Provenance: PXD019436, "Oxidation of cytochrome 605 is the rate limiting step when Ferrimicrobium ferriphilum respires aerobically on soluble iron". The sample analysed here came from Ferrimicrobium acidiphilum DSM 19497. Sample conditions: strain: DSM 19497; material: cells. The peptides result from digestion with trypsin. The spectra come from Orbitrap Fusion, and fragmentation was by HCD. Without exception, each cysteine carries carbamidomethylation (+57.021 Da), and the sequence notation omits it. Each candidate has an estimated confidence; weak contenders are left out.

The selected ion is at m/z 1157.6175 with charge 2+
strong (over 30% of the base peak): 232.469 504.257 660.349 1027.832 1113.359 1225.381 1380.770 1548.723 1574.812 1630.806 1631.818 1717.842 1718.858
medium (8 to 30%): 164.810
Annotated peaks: 504.257 (y4) | 660.349 (y6) | 1630.806 (y16) | 1717.842 (y17) | 1631.818 (y16 isotope) | 1718.858 (y17 isotope)
Possible identities:
#1 ALVLSLSGPSDDATLTIGVGNWK, 60%